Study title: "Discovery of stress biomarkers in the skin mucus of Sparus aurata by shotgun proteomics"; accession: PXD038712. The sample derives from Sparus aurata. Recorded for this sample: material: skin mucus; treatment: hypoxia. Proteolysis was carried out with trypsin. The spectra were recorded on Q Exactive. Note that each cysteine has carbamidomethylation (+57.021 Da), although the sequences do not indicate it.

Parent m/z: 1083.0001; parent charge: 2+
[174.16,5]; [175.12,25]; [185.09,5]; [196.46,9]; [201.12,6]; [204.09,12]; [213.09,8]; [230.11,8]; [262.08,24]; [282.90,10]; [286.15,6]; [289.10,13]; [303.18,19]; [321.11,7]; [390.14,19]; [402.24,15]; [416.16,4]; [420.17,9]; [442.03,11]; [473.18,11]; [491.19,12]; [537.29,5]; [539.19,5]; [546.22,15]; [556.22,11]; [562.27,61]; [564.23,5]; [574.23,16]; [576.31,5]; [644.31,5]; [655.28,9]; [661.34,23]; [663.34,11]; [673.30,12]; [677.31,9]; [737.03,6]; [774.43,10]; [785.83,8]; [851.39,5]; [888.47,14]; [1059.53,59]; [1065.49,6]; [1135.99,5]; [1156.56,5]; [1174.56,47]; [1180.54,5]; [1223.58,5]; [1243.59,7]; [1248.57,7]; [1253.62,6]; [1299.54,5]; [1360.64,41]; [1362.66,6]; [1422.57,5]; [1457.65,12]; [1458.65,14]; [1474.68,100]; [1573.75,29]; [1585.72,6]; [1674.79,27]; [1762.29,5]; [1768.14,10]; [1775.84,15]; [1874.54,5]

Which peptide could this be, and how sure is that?
TCQTTVNWDGNNLVCVQR, 99%

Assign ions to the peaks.
y_1 = 175.12 | int(TV) = 201.12 | int(QT) = 230.11 | b_2 = 262.08 | y_2-NH3 = 286.15 | int(CQ) = 289.10 | y_2 = 303.18 | b_3 = 390.14 | y_3 = 402.24 | int(NWD) = 416.16 | b_4-H2O = 473.18 | b_4 = 491.19 | y_4 = 562.27 | b_5-H2O = 574.23 | y_5-NH3 = 644.31 | y_5 = 661.34 | b_6-H2O = 673.30 | y_6 = 774.43 | y_7 = 888.47 | y_9 = 1059.53 | y_10 = 1174.56 | y_11 = 1360.64 | y_12-NH3 = 1457.65 | y_12-NH3 isotope = 1458.65 | y_12 = 1474.68 | y_13 = 1573.75 | y_14 = 1674.79 | y_15 = 1775.84

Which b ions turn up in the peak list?
b2, b3 and b4.

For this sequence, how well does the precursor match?
The error is +3.1 ppm, given a calculated m/z of 1082.9968.

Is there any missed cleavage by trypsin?
There are none.

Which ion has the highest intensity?
You are looking at y_12 at m/z 1474.68, which corresponds to the last 12 residues (NWDGNNLVCVQR), charge 1+.